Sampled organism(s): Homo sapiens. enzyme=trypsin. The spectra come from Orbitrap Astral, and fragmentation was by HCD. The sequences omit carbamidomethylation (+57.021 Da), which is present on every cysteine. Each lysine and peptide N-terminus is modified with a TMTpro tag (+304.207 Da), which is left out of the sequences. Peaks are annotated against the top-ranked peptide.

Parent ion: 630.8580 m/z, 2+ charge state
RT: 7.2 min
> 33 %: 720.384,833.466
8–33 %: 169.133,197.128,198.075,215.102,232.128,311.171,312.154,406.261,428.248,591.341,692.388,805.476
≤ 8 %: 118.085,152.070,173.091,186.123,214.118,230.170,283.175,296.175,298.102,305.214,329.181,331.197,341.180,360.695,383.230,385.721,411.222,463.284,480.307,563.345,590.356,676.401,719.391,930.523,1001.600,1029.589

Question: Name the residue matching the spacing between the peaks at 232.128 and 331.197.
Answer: A residue mass of 99.068, that of valine (V), matches the observed gap of 99.069.

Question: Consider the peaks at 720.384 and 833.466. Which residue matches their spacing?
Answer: It works out to 113.082, which fits leucine or isoleucine (L/I) (residue mass 113.084).

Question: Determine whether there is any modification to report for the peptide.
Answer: No, there is none to report.

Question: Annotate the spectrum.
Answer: 720.38 [b(4)], 833.47 [b(5)], 169.13 [int. PV-CO], 232.13 [y(2)], 197.13 [int. PV], 591.34 [b(3)], 311.17 [int. PVN], 692.39 [a(4)], 428.25 [y(4)], 805.48 [a(5)], 215.10 [y(2)-NH3], 406.26 [b(1)], 214.12 [y(2)-H2O], 463.28 [b(2)], 411.22 [y(4)-NH3], 1029.59 [b(7)], 563.35 [a(3)], 118.09 [y(1)], 305.21 [cleaved tag], 331.20 [y(3)], 930.52 [b(6)], 1001.60 [a(7)]

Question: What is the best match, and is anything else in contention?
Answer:
  TGQEIPVNV (prob. 99%)

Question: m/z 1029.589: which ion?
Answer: The peak at m/z 1029.589 belongs to b(7), i.e. the first 7 residues (TGQEIPV), charge 1+.

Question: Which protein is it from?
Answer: Cytosolic non-specific dipeptidase (CNDP2, Q96KP4), residues 150 to 158.

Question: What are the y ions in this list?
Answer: y1, y2, y3 and y4.